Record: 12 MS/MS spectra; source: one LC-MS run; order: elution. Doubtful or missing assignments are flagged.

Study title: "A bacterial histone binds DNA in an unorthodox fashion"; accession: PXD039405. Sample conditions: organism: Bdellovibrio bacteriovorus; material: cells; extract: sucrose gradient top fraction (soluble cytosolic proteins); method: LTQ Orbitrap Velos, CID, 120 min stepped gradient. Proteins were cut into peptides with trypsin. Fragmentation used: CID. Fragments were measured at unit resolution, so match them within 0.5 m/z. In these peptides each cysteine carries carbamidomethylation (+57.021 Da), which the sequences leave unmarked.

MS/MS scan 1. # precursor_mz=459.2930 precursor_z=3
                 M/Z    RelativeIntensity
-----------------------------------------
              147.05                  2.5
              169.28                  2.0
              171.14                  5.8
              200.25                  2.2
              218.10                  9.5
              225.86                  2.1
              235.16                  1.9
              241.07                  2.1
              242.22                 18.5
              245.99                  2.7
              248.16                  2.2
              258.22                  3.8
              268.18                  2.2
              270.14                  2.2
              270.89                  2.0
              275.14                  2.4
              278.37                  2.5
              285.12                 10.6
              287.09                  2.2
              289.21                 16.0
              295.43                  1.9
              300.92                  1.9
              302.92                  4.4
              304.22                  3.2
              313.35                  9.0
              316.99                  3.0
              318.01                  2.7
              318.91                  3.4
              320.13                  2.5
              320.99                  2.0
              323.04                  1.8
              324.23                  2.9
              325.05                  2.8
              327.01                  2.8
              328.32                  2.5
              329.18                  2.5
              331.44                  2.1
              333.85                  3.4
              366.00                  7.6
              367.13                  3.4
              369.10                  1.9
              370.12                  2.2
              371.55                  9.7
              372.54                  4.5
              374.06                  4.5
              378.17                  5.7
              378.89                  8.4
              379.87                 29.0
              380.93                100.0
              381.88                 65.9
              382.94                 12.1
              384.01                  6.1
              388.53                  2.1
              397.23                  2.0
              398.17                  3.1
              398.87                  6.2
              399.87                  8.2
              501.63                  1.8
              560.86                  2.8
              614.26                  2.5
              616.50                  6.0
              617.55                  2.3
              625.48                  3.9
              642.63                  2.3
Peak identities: no assignments
Possible identities: unassigned

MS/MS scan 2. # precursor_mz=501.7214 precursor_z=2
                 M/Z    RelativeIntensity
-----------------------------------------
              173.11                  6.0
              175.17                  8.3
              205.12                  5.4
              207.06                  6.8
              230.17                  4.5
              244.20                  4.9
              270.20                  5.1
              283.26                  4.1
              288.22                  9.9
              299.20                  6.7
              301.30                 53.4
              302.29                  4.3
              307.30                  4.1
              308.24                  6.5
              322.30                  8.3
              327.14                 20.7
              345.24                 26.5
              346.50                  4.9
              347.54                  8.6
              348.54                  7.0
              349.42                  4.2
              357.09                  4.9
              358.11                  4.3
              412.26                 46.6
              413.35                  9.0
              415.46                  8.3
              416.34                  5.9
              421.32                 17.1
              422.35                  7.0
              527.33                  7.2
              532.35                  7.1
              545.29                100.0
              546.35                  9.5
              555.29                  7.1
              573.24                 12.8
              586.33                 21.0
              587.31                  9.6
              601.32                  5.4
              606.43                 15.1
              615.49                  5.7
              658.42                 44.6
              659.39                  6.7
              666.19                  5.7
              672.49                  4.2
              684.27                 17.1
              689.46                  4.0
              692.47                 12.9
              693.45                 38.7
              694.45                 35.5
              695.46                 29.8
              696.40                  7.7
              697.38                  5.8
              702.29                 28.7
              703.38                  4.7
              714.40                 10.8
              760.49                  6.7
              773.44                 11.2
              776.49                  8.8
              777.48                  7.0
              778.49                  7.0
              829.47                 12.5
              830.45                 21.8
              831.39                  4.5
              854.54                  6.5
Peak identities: no assignments
Possible identities: no peptide assigned

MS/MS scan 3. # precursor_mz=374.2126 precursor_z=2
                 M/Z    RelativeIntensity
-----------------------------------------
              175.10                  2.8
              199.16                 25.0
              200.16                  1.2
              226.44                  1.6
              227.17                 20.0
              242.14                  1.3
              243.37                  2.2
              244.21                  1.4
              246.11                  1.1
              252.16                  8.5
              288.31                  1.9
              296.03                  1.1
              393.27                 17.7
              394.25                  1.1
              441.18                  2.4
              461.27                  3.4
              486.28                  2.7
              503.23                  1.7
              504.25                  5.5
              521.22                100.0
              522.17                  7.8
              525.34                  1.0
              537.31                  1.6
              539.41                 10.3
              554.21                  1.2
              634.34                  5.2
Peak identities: no assignments
Possible identities: no confident match

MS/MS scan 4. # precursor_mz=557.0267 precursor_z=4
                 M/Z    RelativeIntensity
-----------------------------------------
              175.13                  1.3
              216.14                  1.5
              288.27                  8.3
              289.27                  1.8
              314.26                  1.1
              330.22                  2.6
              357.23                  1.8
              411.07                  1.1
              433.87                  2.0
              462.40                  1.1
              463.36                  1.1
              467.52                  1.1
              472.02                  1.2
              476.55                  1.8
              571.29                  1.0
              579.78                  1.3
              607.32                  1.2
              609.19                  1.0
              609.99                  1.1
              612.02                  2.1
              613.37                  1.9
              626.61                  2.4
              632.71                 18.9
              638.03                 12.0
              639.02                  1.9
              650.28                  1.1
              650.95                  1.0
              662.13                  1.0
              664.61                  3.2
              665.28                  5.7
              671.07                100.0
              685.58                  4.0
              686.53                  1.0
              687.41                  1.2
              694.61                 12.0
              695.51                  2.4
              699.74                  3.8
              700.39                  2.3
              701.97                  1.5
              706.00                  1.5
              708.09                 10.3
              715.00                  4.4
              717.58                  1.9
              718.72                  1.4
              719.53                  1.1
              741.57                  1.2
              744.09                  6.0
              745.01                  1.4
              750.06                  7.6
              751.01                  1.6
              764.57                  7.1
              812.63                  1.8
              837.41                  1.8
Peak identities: y12^2 (638.03), y13^2 +I (694.61), y14^2 +V (744.09), y18^3 (632.71), y19^3 +D (671.07), y13-H2O^2 (685.58)
Possible identities:
1. SQDGTLHVIGGAHGAHFTYTR - 0.95
Modifications: none
Formula: C97H145N31O30
Intensity explained: 58%
Cleavages seen: 5 of 20
Residues the ladder does not order: S1-Q2, G4-H7, G10-R21

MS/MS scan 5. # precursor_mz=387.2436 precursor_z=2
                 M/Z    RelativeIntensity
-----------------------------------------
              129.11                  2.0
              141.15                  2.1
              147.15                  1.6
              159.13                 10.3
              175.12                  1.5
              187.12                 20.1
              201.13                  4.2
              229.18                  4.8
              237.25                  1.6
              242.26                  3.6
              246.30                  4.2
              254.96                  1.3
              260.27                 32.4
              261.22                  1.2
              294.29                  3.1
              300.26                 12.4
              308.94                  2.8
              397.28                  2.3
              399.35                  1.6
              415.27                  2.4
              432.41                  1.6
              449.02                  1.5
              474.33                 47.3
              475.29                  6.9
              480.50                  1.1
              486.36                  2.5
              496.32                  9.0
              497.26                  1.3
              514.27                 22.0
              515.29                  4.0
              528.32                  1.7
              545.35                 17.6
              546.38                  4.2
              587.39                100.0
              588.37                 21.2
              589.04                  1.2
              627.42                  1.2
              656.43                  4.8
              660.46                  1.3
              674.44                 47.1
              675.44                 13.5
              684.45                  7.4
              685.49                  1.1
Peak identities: y1 +K (147.15), y2 +L (260.27), y4 +VD (474.33), y5 +L (587.39), y5^2 (294.29), y6 +S (674.44), b2 +VS (187.12), b3 +L (300.26), b5 +VD (514.27), b6 +L (627.42), y1-H2O (129.11), y2-H2O (242.26), y6-H2O (656.43), b5-H2O (496.32), a2 (159.13), a5 (486.36), y4 isotope (475.29), b5-H2O isotope (497.26), b5 isotope (515.29), y5 isotope (588.37), y6 isotope (675.44)
Possible identities:
1. VSLVDLK - 0.90
Modifications: none
Formula: C35H64N8O11
Intensity explained: 84%
Cleavages seen: 5 of 6
Residues the ladder does not order: V4-D5

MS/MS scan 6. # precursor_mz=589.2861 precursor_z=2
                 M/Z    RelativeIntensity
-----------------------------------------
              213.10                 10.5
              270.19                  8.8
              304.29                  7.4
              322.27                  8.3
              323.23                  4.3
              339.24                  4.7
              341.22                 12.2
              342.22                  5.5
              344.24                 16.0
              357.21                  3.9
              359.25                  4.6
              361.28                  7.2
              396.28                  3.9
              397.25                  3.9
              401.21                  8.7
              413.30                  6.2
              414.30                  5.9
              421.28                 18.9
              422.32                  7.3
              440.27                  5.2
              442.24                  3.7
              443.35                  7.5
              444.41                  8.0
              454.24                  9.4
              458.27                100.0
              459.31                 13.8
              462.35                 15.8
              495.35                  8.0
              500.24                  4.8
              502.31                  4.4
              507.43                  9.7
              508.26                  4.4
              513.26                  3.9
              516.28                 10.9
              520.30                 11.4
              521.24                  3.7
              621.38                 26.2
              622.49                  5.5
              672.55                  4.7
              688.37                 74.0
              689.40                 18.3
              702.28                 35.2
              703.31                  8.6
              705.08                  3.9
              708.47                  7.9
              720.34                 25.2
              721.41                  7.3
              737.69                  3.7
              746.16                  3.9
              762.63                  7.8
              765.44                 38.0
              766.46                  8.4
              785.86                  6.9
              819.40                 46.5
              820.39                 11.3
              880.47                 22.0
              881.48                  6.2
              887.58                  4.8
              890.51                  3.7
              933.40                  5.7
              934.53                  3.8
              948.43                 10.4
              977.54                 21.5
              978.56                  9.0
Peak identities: no assignments
Possible identities: no reliable match

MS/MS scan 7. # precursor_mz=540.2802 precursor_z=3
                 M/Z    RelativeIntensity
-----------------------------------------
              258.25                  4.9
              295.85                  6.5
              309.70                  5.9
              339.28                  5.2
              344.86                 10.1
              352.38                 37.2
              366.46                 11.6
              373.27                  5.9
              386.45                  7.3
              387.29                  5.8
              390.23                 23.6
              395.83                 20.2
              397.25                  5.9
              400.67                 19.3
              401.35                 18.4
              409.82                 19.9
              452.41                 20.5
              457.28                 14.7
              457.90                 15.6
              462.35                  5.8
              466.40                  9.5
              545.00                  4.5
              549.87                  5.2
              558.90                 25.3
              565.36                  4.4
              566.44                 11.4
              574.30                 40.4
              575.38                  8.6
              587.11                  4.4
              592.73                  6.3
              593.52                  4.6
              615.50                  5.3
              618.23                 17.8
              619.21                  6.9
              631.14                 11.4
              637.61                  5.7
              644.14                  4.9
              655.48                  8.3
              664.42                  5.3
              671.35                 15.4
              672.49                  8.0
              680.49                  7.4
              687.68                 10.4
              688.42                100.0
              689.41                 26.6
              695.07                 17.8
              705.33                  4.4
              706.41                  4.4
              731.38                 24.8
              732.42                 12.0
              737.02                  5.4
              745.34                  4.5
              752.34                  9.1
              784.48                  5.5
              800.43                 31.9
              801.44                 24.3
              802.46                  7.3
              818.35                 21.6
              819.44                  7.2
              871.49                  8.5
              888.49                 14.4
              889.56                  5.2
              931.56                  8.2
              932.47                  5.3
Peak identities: no assignments
Possible identities: none found

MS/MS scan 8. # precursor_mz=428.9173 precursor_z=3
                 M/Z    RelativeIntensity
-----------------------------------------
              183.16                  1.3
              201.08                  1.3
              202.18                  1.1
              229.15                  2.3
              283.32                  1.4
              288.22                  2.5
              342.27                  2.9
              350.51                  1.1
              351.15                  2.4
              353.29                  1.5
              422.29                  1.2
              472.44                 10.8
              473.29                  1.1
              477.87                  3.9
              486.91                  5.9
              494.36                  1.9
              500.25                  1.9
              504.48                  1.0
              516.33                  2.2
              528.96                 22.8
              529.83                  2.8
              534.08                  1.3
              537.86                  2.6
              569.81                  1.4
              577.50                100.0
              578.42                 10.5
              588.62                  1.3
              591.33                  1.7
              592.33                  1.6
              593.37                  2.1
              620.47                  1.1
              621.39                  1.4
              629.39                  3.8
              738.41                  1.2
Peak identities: y6^2 (351.15), y8^2 +IE (472.44), y9^2 +L (528.96), y10^2 +P (577.50), b2 +MP (229.15)
Possible identities:
1. MPLIEVIRGEK - 0.95
Modifications: none
Formula: C57H101N15O16S
Intensity explained: 68%
Cleavages seen: 4 of 10
Residues the ladder does not order: I4-E5, V6-K11

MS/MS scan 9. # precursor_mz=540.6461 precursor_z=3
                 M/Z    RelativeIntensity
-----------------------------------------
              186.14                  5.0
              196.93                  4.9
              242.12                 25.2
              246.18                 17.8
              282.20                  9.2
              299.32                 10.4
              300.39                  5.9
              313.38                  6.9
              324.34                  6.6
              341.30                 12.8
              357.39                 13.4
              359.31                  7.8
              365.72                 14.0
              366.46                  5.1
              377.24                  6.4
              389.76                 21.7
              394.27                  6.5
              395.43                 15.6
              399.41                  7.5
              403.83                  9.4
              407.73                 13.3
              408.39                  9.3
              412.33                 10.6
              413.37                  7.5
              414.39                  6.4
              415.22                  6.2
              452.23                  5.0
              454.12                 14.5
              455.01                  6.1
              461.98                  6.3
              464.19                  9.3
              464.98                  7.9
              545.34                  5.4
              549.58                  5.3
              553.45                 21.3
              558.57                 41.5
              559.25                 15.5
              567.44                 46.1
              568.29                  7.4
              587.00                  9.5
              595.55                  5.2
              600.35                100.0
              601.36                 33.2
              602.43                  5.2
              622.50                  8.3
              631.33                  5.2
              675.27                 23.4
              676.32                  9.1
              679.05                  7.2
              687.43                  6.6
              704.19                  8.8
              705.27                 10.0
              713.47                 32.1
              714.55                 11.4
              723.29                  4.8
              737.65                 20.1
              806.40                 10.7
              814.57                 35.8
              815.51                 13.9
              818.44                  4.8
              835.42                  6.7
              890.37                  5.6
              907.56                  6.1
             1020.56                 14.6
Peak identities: no assignments
Possible identities: no peptide assigned

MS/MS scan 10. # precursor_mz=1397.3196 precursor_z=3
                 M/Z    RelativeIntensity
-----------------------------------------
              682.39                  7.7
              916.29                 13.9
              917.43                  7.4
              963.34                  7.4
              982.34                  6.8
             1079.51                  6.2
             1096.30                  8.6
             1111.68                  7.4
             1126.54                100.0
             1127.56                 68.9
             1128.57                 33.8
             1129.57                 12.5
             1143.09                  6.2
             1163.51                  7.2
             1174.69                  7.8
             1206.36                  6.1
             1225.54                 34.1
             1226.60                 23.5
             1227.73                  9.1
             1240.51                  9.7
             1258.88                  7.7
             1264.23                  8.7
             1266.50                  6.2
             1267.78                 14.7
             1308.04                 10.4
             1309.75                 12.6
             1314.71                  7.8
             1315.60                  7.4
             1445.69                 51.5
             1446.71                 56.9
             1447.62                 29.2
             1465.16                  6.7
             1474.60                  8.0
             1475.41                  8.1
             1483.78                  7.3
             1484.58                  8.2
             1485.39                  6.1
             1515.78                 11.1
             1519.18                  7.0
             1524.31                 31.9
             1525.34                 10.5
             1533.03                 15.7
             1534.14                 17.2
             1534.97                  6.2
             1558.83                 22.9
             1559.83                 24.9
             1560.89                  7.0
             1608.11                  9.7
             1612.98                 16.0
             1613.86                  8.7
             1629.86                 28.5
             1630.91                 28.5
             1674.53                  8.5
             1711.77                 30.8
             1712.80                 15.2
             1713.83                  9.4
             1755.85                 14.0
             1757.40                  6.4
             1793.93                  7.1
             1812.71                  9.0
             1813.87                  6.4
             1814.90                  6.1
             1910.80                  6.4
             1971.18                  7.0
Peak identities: y5 (682.39), y7 +AY (916.29), y9 +PL (1126.54), y10 +V (1225.54), y12 +GY (1445.69), y13 +L (1558.83), y14 +A (1629.86), y19^2 (1111.68), y22^2 +TGV (1240.51), b16 (1711.77), b17 +T (1812.71), b22^2 (1143.09), b29^2 (1533.03), y28-H2O^2 (1559.83), b12-H2O (1266.50), b25-NH3^2 or b25-H2O^2 (1308.04), y7 isotope (917.43), y9 isotope (1127.56), y10 isotope (1226.60), y12 isotope (1446.71), y14 isotope (1630.91), b16 isotope (1712.80), b17 isotope (1813.87)
Possible identities:
1. SSRGDYTASEDDNTLVTGVSNDLYALGYVPLAYYEENK - 0.90
Modifications: none
Formula: C183H273N45O68
Intensity explained: 58%
Cleavages seen: 11 of 37
Residues the ladder does not order: S1-V16, G18-V19, S20-D22, L23-Y24, G27-Y28, P30-L31, A32-Y33, Y34-K38

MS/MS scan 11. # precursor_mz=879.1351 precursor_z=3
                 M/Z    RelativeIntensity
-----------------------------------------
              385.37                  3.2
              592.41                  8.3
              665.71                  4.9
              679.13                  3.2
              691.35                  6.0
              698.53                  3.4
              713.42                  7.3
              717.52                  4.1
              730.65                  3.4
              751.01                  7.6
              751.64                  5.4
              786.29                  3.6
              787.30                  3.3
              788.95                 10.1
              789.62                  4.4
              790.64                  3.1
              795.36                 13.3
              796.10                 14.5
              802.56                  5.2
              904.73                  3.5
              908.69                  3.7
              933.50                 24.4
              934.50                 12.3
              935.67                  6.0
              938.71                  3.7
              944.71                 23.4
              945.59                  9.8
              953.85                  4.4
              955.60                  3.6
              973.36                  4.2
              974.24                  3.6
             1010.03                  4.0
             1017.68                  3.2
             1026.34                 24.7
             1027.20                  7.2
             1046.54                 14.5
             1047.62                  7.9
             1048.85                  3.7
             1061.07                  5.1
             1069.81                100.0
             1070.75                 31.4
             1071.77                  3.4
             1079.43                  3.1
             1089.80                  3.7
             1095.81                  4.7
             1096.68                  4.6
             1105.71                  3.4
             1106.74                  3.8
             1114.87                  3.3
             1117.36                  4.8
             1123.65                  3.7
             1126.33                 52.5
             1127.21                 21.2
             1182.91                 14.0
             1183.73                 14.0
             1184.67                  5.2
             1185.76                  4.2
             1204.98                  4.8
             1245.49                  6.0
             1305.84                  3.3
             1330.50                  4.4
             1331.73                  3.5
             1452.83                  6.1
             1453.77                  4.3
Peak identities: no assignments
Possible identities: no peptide assigned

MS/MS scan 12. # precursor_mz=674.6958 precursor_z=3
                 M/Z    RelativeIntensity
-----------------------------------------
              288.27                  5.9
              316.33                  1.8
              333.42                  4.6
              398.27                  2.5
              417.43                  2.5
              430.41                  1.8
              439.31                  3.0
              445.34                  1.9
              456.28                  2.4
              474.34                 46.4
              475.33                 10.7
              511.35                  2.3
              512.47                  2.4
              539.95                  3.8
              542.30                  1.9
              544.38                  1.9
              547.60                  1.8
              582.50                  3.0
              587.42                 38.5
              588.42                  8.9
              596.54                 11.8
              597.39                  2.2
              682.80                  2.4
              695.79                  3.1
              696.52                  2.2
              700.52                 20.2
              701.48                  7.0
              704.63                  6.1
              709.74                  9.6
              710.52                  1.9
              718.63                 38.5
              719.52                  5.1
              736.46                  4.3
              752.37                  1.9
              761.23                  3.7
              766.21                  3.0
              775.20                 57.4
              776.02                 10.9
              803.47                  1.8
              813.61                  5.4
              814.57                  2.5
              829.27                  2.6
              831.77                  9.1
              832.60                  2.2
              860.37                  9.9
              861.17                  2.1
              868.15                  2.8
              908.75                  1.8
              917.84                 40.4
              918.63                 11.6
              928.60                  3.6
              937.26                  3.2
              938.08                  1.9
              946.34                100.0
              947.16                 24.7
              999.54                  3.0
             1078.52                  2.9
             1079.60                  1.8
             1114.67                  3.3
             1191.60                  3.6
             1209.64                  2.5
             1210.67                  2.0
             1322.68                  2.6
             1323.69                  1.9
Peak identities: no assignments
Possible identities: unknown